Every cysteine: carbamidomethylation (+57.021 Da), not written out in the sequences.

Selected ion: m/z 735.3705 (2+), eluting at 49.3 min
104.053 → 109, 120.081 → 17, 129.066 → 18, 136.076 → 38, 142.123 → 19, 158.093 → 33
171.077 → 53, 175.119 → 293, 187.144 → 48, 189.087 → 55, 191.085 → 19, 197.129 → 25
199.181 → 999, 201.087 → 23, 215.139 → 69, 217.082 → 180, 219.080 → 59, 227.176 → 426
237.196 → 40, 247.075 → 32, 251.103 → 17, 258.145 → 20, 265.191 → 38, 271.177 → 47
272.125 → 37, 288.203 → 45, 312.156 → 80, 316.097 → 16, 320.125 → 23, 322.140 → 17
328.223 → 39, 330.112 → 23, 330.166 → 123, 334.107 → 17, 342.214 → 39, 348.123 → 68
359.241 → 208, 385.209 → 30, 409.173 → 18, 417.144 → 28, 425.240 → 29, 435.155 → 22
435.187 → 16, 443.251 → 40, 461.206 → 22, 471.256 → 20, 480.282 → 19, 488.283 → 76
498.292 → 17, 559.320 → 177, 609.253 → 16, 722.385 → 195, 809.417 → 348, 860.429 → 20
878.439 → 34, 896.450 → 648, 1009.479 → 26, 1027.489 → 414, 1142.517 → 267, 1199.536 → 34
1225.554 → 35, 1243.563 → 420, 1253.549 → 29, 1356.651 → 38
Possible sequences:
* ILTDMSSYAEALR [99%]
Molecular formula: C63H104N16O22S; Monoisotopic mass: 1468.7232 Da; Matched intensity: 94%; Cleavages seen: 12 of 12; Observed mass: 1468.726 Da; Residues whose order the peaks leave open: none
Peak assignments:
104.053 → 109 immonium M, 120.081 → 17 unassigned, 129.066 → 18 unassigned, 136.076 → 38 immonium Y, 142.123 → 19 unassigned, 158.093 → 33 y1-NH3
171.077 → 53 unassigned, 175.119 → 293 y1, 187.144 → 48 internal LT-CO, 189.087 → 55 internal TD-CO, 191.085 → 19 internal MS-CO, 197.129 → 25 internal LT-H2O
199.181 → 999 a2, 201.087 → 23 internal AE, 215.139 → 69 internal LT, 217.082 → 180 internal TD, 219.080 → 59 internal MS, 227.176 → 426 b2
237.196 → 40 unassigned, 247.075 → 32 internal DM, 251.103 → 17 internal SY, 258.145 → 20 unassigned, 265.191 → 38 unassigned, 271.177 → 47 y2-NH3
272.125 → 37 internal AEA, 288.203 → 45 y2, 312.156 → 80 internal LTD-H2O, 316.097 → 16 internal DMS-H2O, 320.125 → 23 unassigned, 322.140 → 17 internal SYA
328.223 → 39 b3, 330.112 → 23 internal TDM-H2O, 330.166 → 123 internal LTD, 334.107 → 17 internal DMS, 342.214 → 39 y3-NH3, 348.123 → 68 internal TDM
359.241 → 208 y3, 385.209 → 30 internal AEAL, 409.173 → 18 internal SSYA, 417.144 → 28 unassigned, 425.240 → 29 b4-H2O, 435.155 → 22 internal TDMS
435.187 → 16 internal YAEA, 443.251 → 40 b4, 461.206 → 22 internal LTDM, 471.256 → 20 y4-NH3, 480.282 → 19 unassigned, 488.283 → 76 y4
498.292 → 17 unassigned, 559.320 → 177 y5, 609.253 → 16 unassigned, 722.385 → 195 y6, 809.417 → 348 y7, 860.429 → 20 unassigned
878.439 → 34 y8-H2O, 896.450 → 648 y8, 1009.479 → 26 y9-H2O, 1027.489 → 414 y9, 1142.517 → 267 y10, 1199.536 → 34 unassigned
1225.554 → 35 y11-H2O, 1243.563 → 420 y11, 1253.549 → 29 unassigned, 1356.651 → 38 y12

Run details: The analysed material came from Homo sapiens. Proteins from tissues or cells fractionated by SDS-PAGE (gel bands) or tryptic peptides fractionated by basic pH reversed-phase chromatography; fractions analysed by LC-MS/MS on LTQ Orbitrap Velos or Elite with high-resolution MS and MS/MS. The sample: clinical group: histologically normal; time: adult; material: monocytes; extract: basic reversed-phase peptide fractionation; method: basic reversed-phase fractionation, LTQ Orbitrap Velos; fraction: 16. Acquired with HCD fragmentation.